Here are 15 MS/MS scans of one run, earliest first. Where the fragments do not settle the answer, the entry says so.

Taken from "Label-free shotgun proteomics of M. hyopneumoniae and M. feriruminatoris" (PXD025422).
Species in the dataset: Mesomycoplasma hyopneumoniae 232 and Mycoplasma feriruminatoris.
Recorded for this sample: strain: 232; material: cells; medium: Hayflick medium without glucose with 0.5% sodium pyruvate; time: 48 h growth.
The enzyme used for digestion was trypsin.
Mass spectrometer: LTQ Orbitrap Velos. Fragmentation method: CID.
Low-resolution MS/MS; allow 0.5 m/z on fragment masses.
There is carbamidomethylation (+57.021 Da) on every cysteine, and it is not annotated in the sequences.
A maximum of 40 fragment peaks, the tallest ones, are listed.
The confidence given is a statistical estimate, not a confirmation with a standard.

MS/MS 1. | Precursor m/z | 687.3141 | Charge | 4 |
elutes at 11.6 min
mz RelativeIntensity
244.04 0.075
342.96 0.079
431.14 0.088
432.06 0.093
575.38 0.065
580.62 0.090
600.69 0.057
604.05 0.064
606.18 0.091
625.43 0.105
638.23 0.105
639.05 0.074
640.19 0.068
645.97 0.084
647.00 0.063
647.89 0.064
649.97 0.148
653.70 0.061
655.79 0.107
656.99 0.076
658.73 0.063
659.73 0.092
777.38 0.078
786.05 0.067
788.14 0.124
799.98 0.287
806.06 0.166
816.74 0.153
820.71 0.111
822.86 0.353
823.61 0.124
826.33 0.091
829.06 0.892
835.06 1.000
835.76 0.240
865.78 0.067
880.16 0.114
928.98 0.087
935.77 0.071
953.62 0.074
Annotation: 638.23: y6; 826.33: y8; 786.05: y15++; 880.16: y17++; 806.06: y23+++; 835.06: y24+++; 244.04: b2; 432.06: y4-H2O; 625.43: y18+++ or b6-H2O; 829.06: y16++ or y24-H2O+++
Best candidate: DQSSKPQTDTSSQKQESGTSSTDSTK selected as M+1
Match probability: 90%
Mods: none; Calculated mass: 2744.2220 Da; Intensity explained: 46%; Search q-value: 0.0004; Order not shown by the fragments: D1-Q2, S4-D9, T10-S11, S12-G18, T19-S20, S21-K26

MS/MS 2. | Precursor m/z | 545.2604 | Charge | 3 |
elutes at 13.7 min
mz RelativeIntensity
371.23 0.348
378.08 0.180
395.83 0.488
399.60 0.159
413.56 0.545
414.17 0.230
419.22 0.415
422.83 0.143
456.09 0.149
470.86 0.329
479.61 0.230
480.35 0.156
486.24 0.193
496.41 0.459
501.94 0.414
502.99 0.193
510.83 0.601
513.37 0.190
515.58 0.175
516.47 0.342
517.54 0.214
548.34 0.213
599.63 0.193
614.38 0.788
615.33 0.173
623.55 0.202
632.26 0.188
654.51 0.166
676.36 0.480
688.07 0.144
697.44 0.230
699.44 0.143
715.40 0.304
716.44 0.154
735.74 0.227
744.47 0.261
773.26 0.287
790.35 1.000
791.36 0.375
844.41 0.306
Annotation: 419.22: y4; 548.34: y5; 676.36: y6; 790.35: y7; 395.83: y7++; 510.83: y9++; 632.26: y11++; 371.23: b3; 486.24: b4; 614.38: b5; 715.40: b6; 844.41: b7; 422.83: b7++; 744.47: b13++ or y13-H2O++; 615.33: b5 M+1; 716.44: b6 M+1; 791.36: y7 M+1
Best candidate: KIEN(+0.98)QTENQENSAK
Match probability: 85%
Runners-up: KIENQ(+0.98)TENQENSAK (prob. 15%)
The doubt is over which residue is modified.
Mods: deamidation on N4; Calculated mass: 1632.7591 Da; Intensity explained: 54%; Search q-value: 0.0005; Order not shown by the fragments: K1-E3, N11-K14

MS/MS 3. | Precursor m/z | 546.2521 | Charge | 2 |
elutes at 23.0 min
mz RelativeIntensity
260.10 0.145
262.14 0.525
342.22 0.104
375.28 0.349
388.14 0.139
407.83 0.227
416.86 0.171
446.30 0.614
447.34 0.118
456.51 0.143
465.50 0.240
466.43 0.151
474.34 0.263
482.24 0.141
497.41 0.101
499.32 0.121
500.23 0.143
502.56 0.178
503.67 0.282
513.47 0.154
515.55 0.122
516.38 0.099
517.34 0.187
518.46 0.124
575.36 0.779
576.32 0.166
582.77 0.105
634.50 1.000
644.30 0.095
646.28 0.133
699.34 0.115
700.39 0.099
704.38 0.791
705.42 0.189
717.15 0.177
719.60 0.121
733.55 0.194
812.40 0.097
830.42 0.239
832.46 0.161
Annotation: 262.14: y2; 375.28: y3; 446.30: y4; 575.36: y5; 704.38: y6; 832.46: y7; 416.86: y7++; 474.34: y8++; 260.10: b3; 388.14: b4; 517.34: b5; 646.28: b6; 830.42: b8; 500.23: b5-NH3; 699.34: b7-H2O; 812.40: b8-H2O; 447.34: y4 M+1; 576.32: y5 M+1; 705.42: y6 M+1
Best candidate: SGN(+0.98)QEEAISR
Match probability: 98%
Mods: deamidation on N3; Calculated mass: 1090.4891 Da; Intensity explained: 57%; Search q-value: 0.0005; Order not shown by the fragments: S1-G2, S9-R10

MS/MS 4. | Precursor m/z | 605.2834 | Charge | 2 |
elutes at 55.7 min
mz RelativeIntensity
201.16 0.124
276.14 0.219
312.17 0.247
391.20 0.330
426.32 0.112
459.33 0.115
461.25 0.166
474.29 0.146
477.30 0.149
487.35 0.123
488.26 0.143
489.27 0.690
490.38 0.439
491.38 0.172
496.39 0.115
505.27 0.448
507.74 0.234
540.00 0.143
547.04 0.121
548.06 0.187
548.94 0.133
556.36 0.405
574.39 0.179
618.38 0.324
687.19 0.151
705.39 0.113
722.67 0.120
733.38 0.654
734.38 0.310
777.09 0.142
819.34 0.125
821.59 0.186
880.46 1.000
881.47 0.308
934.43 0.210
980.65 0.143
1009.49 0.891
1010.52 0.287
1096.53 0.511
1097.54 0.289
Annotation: 276.14: y2; 391.20: y3; 505.27: y4; 618.38: y5; 733.38: y6; 880.46: y7; 1009.49: y8; 1096.53: y9; 201.16: b2; 477.30: b4; 705.39: b6; 819.34: b7; 934.43: b8; 487.35: y4-H2O; 488.26: y4-NH3; 496.39: y8-H2O++; 312.17: b3-H2O; 459.33: b4-H2O; 574.39: b5-H2O; 734.38: y6 M+1; 881.47: y7 M+1; 1010.52: y8 M+1; 1097.54: y9 M+1
Best candidate: ISEFDLNN(+0.98)EK
Match probability: 98%
Mods: deamidation on N8; Calculated mass: 1208.5561 Da; Intensity explained: 66%; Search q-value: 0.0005; Order not shown by the fragments: E9-K10

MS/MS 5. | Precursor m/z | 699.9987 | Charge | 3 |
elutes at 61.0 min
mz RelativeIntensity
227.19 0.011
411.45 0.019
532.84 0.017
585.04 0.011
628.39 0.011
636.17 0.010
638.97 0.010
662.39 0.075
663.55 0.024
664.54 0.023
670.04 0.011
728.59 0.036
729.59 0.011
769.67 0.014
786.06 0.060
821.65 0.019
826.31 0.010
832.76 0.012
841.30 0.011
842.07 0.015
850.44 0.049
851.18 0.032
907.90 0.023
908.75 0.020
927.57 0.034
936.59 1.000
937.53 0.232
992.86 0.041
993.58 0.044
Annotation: 786.06: y12++; 850.44: y13++; 907.90: y14++; 936.59: y15++; 992.86: y16++; 662.39: y16+++; 927.57: y15-H2O++
Best candidate: IIGDENEFDQN(+0.98)N(+0.98)RLQYK
Match probability: 40%
Runners-up: IIGDEN(+0.98)EFDQ(+0.98)NNRLQYK (prob. 30%); IIGDENEFDQN(+0.98)NRLQ(+0.98)YK (prob. 15%); IIGDENEFDQNN(+0.98)RLQ(+0.98)YK (prob. 5%)
The doubt is over which residue is modified.

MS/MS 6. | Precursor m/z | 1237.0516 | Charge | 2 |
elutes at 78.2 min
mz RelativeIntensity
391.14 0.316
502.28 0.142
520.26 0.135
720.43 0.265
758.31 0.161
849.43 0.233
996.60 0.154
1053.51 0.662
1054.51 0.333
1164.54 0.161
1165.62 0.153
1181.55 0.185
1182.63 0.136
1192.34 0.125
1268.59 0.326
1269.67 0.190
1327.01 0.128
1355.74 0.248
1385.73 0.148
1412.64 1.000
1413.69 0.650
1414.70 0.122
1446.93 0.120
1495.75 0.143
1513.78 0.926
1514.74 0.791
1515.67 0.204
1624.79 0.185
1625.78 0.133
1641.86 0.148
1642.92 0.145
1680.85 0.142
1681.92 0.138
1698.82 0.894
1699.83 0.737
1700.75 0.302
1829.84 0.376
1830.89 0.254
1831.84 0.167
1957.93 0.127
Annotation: 391.14: y3; 520.26: y4; 720.43: y6; 849.43: y7; 996.60: y8; 1053.51: y9; 1181.55: y10; 1268.59: y11; 1355.74: y12; 1412.64: y13; 1513.78: y14; 1641.86: y15; 1698.82: y16; 1829.84: y17; 1957.93: y18; 502.28: y4-H2O; 1164.54: y10-NH3; 1495.75: y14-H2O; 1680.85: y16-H2O; 758.31: b7-NH3; 1624.79: y15-NH3 or b16; 1054.51: y9 M+1; 1182.63: y10 M+1; 1269.67: y11 M+1; 1413.69: y13 M+1; 1514.74: y14 M+1; 1642.92: y15 M+1; 1681.92: y16-H2O M+1; 1699.83: y16 M+1; 1830.89: y17 M+1
Best candidate: TNN(+0.98)GQQMGQTGSSQGFESLEPFK
Match probability: 75%
Runners-up: TN(+0.98)NGQQMGQTGSSQGFESLEPFK (prob. 15%)
The doubt is over which residue is modified.

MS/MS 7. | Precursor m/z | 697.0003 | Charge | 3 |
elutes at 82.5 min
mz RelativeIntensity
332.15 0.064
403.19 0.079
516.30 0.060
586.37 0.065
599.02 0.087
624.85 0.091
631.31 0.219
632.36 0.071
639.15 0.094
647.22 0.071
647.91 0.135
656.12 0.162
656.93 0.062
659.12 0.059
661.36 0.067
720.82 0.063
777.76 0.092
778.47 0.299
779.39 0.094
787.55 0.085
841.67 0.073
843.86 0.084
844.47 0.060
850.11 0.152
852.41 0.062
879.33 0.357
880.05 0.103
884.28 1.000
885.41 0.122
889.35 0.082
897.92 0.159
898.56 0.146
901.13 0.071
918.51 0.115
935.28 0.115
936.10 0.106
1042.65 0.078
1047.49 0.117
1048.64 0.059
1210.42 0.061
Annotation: 332.15: y3; 403.19: y4; 516.30: y5; 631.31: y6; 778.47: y7; 1042.65: y9; 586.37: y10++; 850.11: y15++; 918.51: b8; 1047.49: b9; 1210.42: b10; 656.12: b11++; 787.55: b13++; 843.86: b14++; 897.92: y16-H2O++; 647.22: b11-H2O++; 720.82: b12-H2O++; 879.33: y8 or b15++; 632.36: y6 M+1; 779.39: y7 M+1; 1048.64: b9 M+1
Best candidate: YINNN(+0.98)QGIEYTFDIANAK
Match probability: 35%
Runners-up: YINN(+0.98)NQGIEYTFDIANAK (prob. 30%); YIN(+0.98)NNQGIEYTFDIANAK (prob. 15%); YINNNQ(+0.98)GIEYTFDIANAK (prob. 15%)
The doubt is over which residue is modified.

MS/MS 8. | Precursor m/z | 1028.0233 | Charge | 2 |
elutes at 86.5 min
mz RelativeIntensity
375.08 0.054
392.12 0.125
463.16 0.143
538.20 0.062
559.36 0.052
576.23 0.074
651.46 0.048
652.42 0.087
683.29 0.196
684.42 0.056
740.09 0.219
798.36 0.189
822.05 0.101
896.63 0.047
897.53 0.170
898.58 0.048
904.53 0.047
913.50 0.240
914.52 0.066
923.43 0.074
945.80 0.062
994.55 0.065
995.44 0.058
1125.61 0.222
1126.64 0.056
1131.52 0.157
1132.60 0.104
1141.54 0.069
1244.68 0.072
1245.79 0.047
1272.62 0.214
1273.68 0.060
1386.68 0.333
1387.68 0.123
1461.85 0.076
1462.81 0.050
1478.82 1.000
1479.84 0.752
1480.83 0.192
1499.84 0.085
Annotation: 1131.52: y9; 1244.68: y10; 1478.82: y12; 740.09: y12++; 913.50: y15++; 392.12: b3; 463.16: b4; 576.23: b5; 923.43: b8; 1461.85: y12-NH3; 375.08: b3-NH3; 559.36: b5-NH3; 1245.79: y10 M+1; 1462.81: y12-NH3 M+1; 1479.84: y12 M+1
Best candidate: NNYAIPHININNLEWTK selected as M+1
Match probability: 85%
Mods: none; Calculated mass: 2053.0381 Da; Intensity explained: 53%; Order not shown by the fragments: P6-H7, N9-K17

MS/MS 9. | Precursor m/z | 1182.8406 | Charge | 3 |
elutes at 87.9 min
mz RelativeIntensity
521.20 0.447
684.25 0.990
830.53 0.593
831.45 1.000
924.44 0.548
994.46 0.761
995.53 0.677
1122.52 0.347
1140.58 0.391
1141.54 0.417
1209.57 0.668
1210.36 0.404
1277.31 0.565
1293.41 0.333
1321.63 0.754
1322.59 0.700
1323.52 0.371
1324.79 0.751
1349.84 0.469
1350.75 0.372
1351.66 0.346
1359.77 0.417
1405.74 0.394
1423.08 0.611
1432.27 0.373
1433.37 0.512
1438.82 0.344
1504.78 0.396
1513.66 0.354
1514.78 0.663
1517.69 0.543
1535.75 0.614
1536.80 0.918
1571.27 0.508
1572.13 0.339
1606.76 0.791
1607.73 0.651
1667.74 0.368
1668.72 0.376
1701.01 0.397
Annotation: 521.20: y5; 684.25: y6; 831.45: y7; 994.46: y8; 1122.52: y9; 1209.57: y10; 1438.82: y12; 1668.72: y14; 924.44: b8; 1321.63: b11; 1535.75: b13; 1606.76: b14; 1277.31: b23++; 1432.27: b25++; 1513.66: b26++; 1571.27: b27++; 1701.01: b30++; 1140.58: b10-H2O; 1141.54: b10-NH3; 1517.69: b13-H2O; 1322.59: b11 M+1; 1607.73: b14 M+1
Best candidate: SHMPQETISFYTIAGSQDDN(+0.98)NSQYFYN(+0.98)GAMK
Match probability: 60%
Runners-up: SHMPQETISFYTIAGSQDDNN(+0.98)SQYFYN(+0.98)GAMK (prob. 25%)
The doubt is over which residue is modified.

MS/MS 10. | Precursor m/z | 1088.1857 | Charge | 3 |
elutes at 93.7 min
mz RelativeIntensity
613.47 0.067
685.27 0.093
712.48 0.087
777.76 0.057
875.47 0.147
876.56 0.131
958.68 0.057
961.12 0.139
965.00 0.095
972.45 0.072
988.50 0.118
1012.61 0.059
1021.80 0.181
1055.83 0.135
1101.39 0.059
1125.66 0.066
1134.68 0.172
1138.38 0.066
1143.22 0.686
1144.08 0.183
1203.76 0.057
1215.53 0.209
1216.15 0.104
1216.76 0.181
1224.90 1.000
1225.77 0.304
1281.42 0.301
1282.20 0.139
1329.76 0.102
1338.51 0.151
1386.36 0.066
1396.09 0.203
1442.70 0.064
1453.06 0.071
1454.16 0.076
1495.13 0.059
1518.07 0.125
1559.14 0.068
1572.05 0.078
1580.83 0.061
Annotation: 613.47: y5; 712.48: y6; 875.47: y7; 988.50: y8; 1215.53: y10; 1442.70: y12; 1572.05: y13; 965.00: y16++; 1021.80: y17++; 1143.22: y19++; 1224.90: y20++; 1281.42: y21++; 1338.51: y22++; 1396.09: y23++; 1453.06: y24++; 1518.07: y25++; 1138.38: b19++; 1559.14: b26++; 1329.76: y22-H2O++; 685.27: b6-NH3
Best candidate: LDEDNN(+0.98)LYNENDQIENINLLYVHSIEK
Match probability: 30%
Runners-up: LDEDNNLYNENDQIENIN(+0.98)LLYVHSIEK (prob. 15%); LDEDN(+0.98)NLYNENDQIENINLLYVHSIEK (prob. 15%); LDEDNNLYNEN(+0.98)DQIENINLLYVHSIEK (prob. 10%)
The doubt is over which residue is modified.

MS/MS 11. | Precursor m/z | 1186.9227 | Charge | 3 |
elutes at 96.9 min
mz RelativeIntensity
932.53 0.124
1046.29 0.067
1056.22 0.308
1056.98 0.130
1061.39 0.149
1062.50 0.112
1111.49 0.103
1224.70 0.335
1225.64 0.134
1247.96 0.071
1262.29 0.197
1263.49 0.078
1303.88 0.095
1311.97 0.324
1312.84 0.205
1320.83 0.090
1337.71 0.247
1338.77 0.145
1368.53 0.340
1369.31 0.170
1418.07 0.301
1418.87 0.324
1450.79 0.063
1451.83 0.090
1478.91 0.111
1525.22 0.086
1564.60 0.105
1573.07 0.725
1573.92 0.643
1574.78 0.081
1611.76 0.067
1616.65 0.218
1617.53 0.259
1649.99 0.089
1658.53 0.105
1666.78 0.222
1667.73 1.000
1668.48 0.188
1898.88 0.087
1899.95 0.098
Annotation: 932.53: y8; 1061.39: y9; 1224.70: y10; 1337.71: y11; 1450.79: y12; 1898.88: y16; 1056.22: y18++; 1262.29: y21++; 1311.97: y22++; 1368.53: y23++; 1418.07: y24++; 1573.07: y27++; 1616.65: y28++; 1666.78: y29++; 1320.83: b12; 1649.99: b29++; 1303.88: b12-NH3; 1046.29: b19-H2O++; 1062.50: y9 M+1; 1225.64: y10 M+1; 1338.77: y11 M+1; 1899.95: y16 M+1
Best candidate: ILTSPNVVIVFHQPN(+0.98)CGACILYENTIDEVNK
Match probability: 75%
Runners-up: ILTSPNVVIVFHQPNCGACILYEN(+0.98)TIDEVNK (prob. 10%); ILTSPNVVIVFHQ(+0.98)PNCGACILYENTIDEVNK (prob. 5%)
The doubt is over which residue is modified.

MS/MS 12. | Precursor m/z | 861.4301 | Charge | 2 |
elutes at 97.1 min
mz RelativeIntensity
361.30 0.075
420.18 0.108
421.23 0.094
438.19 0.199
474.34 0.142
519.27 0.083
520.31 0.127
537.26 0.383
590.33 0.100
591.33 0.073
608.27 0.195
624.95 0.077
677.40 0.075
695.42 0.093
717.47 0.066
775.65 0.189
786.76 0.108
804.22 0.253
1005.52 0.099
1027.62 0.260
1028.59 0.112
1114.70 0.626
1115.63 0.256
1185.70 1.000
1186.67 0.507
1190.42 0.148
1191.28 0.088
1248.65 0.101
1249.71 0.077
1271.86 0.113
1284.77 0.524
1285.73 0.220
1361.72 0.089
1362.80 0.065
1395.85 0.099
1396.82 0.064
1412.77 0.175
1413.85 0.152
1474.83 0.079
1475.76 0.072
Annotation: 361.30: y3; 474.34: y4; 717.47: y6; 1027.62: y8; 1114.70: y9; 1185.70: y10; 1284.77: y11; 1412.77: y12; 775.65: y13++; 804.22: y14++; 438.19: b4; 537.26: b5; 608.27: b6; 695.42: b7; 1005.52: b9; 1248.65: b11; 624.95: b11++; 1361.72: b12; 1474.83: b13; 1395.85: y12-NH3; 420.18: b4-H2O; 519.27: b5-H2O; 520.31: b5-NH3; 590.33: b6-H2O; 677.40: b7-H2O; 1028.59: y8 M+1; 1186.67: y10 M+1; 1249.71: b11 M+1; 1285.73: y11 M+1; 1362.80: b12 M+1; 1396.82: y12-NH3 M+1; 1413.85: y12 M+1; 1475.76: b13 M+1
Best candidate: N(+0.98)GHQVASYFQDLLTK
Match probability: 80%
Runners-up: NGHQ(+0.98)VASYFQDLLTK (prob. 10%)
The doubt is over which residue is modified.

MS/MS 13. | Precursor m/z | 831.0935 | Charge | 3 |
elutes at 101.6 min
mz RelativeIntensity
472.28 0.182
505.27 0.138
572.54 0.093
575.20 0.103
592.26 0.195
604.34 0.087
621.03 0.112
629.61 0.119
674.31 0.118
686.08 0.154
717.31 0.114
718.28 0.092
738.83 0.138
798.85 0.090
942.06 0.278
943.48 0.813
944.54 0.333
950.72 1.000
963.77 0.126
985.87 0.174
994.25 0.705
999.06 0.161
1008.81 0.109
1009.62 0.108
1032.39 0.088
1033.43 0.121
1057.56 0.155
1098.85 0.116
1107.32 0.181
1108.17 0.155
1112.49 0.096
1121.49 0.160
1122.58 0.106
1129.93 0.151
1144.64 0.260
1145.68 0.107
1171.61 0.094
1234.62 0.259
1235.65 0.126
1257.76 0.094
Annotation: 604.34: y5; 717.31: y6; 943.48: y8; 472.28: y8++; 1057.56: y9; 1144.64: y10; 1257.76: y11; 629.61: y11++; 686.08: y12++; 950.72: y17++; 994.25: y18++; 505.27: b4; 592.26: b5; 1121.49: b10; 1234.62: b11; 674.31: b12++; 1122.58: b10 M+1; 1145.68: y10 M+1; 1235.65: b11 M+1
Best candidate: NYNLSPFN(+0.98)GIILSNPEIEQISK
Match probability: 95%
Mods: deamidation on N8; Calculated mass: 2490.2642 Da; Intensity explained: 63%; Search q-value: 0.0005; Order not shown by the fragments: N1-L4, P6-I10, P15-E16, E18-K22

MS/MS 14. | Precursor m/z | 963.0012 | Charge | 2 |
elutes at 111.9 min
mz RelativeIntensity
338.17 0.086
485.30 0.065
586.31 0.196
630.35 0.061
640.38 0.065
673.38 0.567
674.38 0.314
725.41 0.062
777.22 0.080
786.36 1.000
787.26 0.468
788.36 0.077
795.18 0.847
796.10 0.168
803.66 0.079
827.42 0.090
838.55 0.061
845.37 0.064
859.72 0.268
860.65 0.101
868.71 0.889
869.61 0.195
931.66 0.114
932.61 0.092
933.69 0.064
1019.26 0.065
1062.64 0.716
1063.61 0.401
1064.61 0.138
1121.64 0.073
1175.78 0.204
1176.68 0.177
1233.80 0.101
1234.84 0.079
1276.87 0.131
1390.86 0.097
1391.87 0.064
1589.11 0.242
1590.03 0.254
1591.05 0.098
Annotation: 338.17: y2; 485.30: y3; 586.31: y4; 673.38: y5; 786.36: y6; 1062.64: y8; 1175.78: y9; 1276.87: y10; 1390.86: y11; 1589.11: y13; 795.18: y13++; 868.71: y14++; 931.66: y7-H2O; 859.72: y14-H2O++; 630.35: b6-H2O; 845.37: b8-NH3; 1121.64: b10-NH3; 1233.80: b11-H2O; 674.38: y5 M+1; 787.26: y6 M+1; 1063.61: y8 M+1; 1176.68: y9 M+1; 1391.87: y11 M+1; 1590.03: y13 M+1
Best candidate: TSFPTNTLLYLSTFYR selected as M+1
Match probability: 98%
Mods: none; Calculated mass: 1922.9778 Da; Intensity explained: 83%; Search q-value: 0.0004; Order not shown by the fragments: T1-S2, P4-T5, L9-Y10, Y15-R16

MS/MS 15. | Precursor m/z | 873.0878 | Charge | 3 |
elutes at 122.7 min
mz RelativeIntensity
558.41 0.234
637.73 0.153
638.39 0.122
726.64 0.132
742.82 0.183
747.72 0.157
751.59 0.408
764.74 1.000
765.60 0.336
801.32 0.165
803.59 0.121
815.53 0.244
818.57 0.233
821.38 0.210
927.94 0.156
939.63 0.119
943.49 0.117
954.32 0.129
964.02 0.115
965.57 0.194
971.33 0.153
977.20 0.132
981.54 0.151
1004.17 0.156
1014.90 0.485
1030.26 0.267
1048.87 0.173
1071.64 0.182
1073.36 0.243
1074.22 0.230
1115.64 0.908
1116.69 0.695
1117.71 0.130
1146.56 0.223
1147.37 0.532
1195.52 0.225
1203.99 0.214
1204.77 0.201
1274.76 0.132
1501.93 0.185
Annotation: 1115.64: y9; 558.41: y9++; 818.57: y13++; 965.57: y15++; 1073.36: y17++; 1146.56: y18++; 1195.52: y19++; 981.54: b8; 751.59: b12++; 1116.69: y9 M+1
Best candidate: NLPFSQFFENNYPDYGFYIIK selected as M+1
Match probability: 80%
Runners-up: NLPFSQFFEN(+0.98)NYPDYGFYIIK (prob. 5%)
Deamidation and a 13C precursor both add about 1 Da.